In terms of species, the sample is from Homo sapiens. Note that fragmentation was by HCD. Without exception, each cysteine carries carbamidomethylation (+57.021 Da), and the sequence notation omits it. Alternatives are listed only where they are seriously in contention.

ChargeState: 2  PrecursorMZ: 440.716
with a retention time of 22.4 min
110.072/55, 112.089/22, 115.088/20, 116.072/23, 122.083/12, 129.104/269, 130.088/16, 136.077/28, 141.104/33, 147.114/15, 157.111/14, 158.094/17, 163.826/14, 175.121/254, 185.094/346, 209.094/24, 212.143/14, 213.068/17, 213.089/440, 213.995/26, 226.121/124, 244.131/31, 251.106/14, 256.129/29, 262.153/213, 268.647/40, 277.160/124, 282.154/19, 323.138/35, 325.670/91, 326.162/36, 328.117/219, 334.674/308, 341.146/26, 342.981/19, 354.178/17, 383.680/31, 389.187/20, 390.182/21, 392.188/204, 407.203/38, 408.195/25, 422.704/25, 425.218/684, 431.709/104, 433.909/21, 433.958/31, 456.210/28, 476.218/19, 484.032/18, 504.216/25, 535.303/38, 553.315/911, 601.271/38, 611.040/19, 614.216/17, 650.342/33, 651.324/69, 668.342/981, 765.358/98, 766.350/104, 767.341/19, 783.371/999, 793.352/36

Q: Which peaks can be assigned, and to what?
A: y1 at 175.121; y2 at 262.153; y3 at 425.218; y4 at 553.315; y4²⁺ at 277.160; y5 at 668.342; y5²⁺ at 334.674; y6 at 783.371; y6²⁺ at 392.188; b2 at 213.089; b3 at 328.117; b4 at 456.210; y1-H2O at 157.111; y1-NH3 at 158.094; y3-H2O at 407.203; y3-NH3 at 408.195; y4-H2O at 535.303; y4-NH3²⁺ at 268.647; y5-H2O²⁺ at 325.670; y5-NH3²⁺ at 326.162; y6-H2O at 765.358; y6-NH3 at 766.350; b5-H2O at 601.271; a2 at 185.094; precursor-H2O²⁺ at 431.709; internal-DK at 244.131; internal-YS at 251.106; immonium R-NH3 at 112.089; immonium Y at 136.077

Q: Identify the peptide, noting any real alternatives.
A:
1) PDDKYSR, firm, 99%

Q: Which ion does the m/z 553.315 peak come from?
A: The peak at m/z 553.315 comes from y4, that is, the last 4 residues (KYSR), charge 1+.

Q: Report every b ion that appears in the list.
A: b2, b3 and b4.